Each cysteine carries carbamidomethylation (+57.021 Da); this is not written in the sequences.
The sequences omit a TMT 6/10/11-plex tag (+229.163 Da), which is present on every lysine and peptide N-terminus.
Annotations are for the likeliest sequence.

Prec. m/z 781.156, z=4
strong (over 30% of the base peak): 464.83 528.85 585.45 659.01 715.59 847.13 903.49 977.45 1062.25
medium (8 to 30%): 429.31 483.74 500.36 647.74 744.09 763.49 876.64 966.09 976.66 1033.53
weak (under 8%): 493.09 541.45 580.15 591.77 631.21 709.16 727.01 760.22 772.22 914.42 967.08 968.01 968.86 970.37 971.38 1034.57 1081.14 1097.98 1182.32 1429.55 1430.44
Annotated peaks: [(493.09, "y4"), (580.15, "y5"), (709.16, "y6"), (966.09, "y8"), (483.74, "y8++"), (1081.14, "y9"), (1182.32, "y10"), (591.77, "y10++"), (847.13, "y16++"), (903.49, "y17++"), (977.45, "y18++"), (1033.53, "y19++"), (1062.25, "y20++"), (631.21, "b3"), (744.09, "b4"), (429.31, "b5++"), (464.83, "b6++"), (500.36, "b7++"), (528.85, "b8++"), (585.45, "b9++"), (1429.55, "b11"), (970.37, "b17++"), (967.08, "y8 iso1"), (1430.44, "b11 iso1")]
Peptide candidates: {"CLQILAAGLFLPGSVGITDPCESGNFR": "99%"}
Formula: C135[13C]4H222N35[15N]O41S2
Calculated mass: 3120.5939 Da
Backbone bonds with an ion: 15 of 26
Stretches of unproven order: C1-Q3, P12-I17, P20-C21, G24-R27

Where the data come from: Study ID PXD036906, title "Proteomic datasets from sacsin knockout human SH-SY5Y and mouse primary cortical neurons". Sample species: Mus musculus. Digestion: trypsin. The technique used to fragment the peptides was CID. MS2 resolution: low (0.5 m/z tolerance).